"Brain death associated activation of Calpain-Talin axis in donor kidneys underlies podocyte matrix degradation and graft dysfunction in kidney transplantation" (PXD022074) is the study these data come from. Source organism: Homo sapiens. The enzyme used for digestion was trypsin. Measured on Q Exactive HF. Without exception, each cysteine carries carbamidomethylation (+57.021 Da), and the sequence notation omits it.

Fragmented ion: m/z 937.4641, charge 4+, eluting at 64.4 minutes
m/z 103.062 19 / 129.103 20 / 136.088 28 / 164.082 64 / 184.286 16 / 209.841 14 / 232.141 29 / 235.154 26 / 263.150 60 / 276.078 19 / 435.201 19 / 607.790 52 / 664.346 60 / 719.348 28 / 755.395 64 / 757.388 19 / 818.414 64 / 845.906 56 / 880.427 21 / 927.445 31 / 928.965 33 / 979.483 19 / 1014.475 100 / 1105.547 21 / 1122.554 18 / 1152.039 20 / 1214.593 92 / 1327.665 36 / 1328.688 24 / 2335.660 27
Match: [+26.0157]-HVGDLGNVTADKDGVADVSIEDSVISLSGDHCIIGR (confidence 40%)
Labelled peaks: 232.14 y2, 755.40 y6, 927.45 y8, 1014.48 y9, 1214.59 y11, 607.79 y11^2, 1327.67 y12, 664.35 y12^2, 757.39 y14^2, 979.48 y18^2, 164.08 b1, 263.15 b2, 435.20 b4, 719.35 b7, 818.41 b8, 845.91 b17^2, 1152.04 b23-H2O^2, 136.09 a1, 235.15 a2